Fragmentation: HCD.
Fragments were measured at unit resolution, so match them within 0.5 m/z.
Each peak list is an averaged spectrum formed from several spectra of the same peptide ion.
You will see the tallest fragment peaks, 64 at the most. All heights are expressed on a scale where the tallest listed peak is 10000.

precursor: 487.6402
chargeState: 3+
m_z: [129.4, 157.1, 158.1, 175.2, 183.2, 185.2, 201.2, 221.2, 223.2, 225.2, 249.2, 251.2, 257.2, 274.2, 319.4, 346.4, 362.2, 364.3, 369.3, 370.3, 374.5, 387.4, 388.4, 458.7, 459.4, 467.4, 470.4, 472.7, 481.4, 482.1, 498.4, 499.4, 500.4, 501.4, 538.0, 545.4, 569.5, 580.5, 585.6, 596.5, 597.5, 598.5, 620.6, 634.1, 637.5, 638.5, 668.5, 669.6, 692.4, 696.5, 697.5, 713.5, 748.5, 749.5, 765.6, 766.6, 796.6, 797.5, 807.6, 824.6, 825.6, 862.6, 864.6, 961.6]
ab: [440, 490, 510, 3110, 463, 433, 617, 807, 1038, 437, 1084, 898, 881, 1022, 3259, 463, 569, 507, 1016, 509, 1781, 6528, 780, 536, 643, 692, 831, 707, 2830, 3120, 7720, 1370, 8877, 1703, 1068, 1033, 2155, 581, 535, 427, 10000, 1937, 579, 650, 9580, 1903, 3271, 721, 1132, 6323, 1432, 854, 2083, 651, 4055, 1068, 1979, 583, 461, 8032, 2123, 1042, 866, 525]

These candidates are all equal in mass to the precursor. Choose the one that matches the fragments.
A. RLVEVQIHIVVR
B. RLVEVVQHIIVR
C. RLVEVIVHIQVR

Option: B; peptide: RLVEVVQHIIVR.

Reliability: firm
Annotation:
y1-H2O: 157.1
y1: 175.2
y2-NH3: 257.2
y2: 274.2
y5^2: 319.4
b3: 369.3
y3: 387.4
y3 M+1: 388.4
a4: 470.4
b8^2 or b4-NH3: 481.4
b4: 498.4
b4 M+1: 499.4
y4: 500.4
y4 M+1: 501.4
b9^2 or y9-H2O^2: 538.0
a5: 569.5
b5-NH3: 580.5
b10-H2O^2: 585.6
y10^2: 596.5
b5: 597.5
b5 M+1: 598.5
y5-NH3: 620.6
y5: 637.5
y5 M+1: 638.5
b6: 696.5
b6 M+1: 697.5
y6-NH3: 748.5
y6-NH3 M+1: 749.5
y6: 765.6
y6 M+1: 766.6
b7-NH3: 807.6
b7: 824.6
b7 M+1: 825.6
y7: 864.6
b8: 961.6